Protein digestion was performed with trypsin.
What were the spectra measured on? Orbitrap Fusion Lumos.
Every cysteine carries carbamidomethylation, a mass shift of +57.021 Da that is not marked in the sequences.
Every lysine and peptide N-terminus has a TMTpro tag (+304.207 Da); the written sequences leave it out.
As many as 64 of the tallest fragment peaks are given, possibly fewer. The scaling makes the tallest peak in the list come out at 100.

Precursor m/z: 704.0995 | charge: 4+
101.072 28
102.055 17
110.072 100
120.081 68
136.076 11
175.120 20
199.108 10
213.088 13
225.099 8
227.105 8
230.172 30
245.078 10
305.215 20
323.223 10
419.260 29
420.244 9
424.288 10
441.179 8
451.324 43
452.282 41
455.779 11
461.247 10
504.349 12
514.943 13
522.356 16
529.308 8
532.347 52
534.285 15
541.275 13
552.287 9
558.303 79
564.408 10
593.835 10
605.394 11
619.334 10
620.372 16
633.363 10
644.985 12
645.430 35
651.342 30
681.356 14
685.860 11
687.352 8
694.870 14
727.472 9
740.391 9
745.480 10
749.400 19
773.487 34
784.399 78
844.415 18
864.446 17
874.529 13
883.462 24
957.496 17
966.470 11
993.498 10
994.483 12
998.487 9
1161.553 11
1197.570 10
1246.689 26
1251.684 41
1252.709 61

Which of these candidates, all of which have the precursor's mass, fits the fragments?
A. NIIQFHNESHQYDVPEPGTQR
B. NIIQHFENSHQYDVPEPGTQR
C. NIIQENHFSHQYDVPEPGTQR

B = NIIQHFENSHQYDVPEPGTQR. b and y ions matched: 13 for A, 15 for B and 12 for C.

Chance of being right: 90%
Labelled peaks: 175.120 = y1, 461.247 = y4, 558.303 = y5, 687.352 = y6, 784.399 = y7, 883.462 = y8, 998.487 = y9, 1161.553 = y10, 419.260 = b1, 532.347 = b2, 645.430 = b3, 773.487 = b4, 455.779 = b5++, 529.308 = b6++, 593.835 = b7++, 541.275 = y5-NH3, 685.860 = b9-NH3++, 504.349 = a2, 199.108 = PE-CO internal, 225.099 = SH internal, 227.105 = PE internal, 101.072 = immonium Q, 102.055 = immonium E, 110.072 = immonium H, 120.081 = immonium F, 136.076 = immonium Y, 305.215 = cleaved tag